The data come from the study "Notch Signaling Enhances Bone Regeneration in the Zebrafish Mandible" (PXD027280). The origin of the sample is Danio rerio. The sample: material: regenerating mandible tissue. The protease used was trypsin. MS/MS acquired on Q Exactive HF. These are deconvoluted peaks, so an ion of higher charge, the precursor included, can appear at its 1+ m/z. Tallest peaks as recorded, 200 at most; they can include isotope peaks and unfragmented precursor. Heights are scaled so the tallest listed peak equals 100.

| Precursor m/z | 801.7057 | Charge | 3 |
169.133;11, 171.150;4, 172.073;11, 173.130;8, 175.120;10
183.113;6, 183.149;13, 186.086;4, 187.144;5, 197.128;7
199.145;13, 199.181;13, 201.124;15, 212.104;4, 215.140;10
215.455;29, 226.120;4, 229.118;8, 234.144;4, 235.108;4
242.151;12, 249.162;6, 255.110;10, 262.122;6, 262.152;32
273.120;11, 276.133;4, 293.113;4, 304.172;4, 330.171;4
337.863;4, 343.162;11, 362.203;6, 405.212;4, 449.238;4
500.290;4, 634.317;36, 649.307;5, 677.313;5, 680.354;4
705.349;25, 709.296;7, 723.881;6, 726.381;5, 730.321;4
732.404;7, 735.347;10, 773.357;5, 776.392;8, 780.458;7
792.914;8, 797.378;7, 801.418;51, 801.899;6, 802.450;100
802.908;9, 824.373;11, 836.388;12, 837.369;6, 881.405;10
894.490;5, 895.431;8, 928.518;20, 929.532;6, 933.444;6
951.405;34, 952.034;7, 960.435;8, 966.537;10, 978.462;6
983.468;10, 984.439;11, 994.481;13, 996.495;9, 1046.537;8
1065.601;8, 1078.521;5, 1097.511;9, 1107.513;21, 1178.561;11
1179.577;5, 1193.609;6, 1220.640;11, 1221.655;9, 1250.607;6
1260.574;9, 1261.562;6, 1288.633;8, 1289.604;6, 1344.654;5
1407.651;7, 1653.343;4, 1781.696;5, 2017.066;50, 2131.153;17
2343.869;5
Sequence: FGQDFNQFLQAGVDMAGQSQSK
ID confidence: near certain
Other candidates: none
PTMs: none
Formula: C104H155N29O35S
Error: -0.3 ppm
Intensity explained: 22%
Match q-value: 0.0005
From protein: Talin-1 isoform X1 (tln1, A0A8M2B1K5)
Location: 1292-1313
Protein's organism: Danio rerio
Matched peaks:
| m/z | ion |
|---|---|
| 234.144 | y2 |
| 255.110 | int(GQS-18) |
| 273.120 | int(GQS) |
| 343.162 | int(AGVD) |
| 362.203 | y3 |
| 449.238 | y4 |
| 634.317 | y6 |
| 705.349 | y7 |
| 709.296 | b6 |
| 836.388 | y8 |
| 837.369 | b7 |
| 951.405 | y9 |
| 978.462 | y18^2 |
| 984.439 | b8 |
| 1097.511 | b9 |
| 1107.513 | y11 |
| 1178.561 | y12 |
| 1289.604 | y13-17 |